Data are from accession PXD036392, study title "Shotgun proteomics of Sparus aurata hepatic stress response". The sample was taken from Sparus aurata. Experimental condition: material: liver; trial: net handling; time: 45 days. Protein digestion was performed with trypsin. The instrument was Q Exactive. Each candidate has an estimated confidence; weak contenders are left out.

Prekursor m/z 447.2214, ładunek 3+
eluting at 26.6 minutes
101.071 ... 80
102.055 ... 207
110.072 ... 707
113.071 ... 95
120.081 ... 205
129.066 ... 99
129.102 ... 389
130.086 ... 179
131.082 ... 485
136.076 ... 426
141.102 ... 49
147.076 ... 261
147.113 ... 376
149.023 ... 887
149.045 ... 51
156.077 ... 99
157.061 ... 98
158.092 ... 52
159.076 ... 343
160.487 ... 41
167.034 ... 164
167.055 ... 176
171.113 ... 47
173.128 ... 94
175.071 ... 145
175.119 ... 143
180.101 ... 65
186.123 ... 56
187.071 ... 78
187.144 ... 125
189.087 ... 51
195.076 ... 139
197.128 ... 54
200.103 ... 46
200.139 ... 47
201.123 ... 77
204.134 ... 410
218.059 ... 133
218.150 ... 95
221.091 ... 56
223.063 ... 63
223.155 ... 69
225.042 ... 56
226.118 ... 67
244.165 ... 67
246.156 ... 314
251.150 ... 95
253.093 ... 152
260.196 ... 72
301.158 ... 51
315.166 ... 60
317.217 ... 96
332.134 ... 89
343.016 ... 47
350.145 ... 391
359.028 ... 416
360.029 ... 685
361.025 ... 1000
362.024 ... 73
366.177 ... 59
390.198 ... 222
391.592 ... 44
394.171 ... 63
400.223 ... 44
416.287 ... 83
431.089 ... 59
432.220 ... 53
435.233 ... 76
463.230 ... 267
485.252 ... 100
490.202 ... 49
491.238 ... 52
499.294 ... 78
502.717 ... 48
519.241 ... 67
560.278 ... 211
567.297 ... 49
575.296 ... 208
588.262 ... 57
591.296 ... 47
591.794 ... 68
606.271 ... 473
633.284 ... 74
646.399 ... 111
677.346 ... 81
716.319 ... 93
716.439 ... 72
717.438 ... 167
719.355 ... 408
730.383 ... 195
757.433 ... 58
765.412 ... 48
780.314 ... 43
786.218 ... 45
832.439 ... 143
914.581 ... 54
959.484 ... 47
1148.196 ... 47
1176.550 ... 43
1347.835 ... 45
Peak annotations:
110.072  imm(H)
131.082  a2
606.271  y6
204.134  y2
719.355  y7
350.145  internal PDH
129.102  y1-H2O
147.113  y1
159.076  b2
463.230  internal PDHI
390.198  y4
102.055  imm(E)
130.086  y1-NH3
832.439  y8
485.252  y9++
591.794  y11++ isotope
519.241  y5
315.166  y3-H2O
366.177  internal DHI
588.262  y6-H2O
186.123  y2-H2O
490.202  b5-H2O
591.296  y11++
Suggested sequence: ASPDHIISEGEGK
Confidence: 0.99
Competing matches: none close
Formula: C56H90N16O22
Calculated mass: 1338.6416 Da
Intensity explained: 36%
Bonds covered: 9 of 12
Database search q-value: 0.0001
Protein's organism: Sparus aurata
Neutral mass: 1338.642 Da
Residues whose order the peaks leave open: A1-S2, P3-D4, G10-E11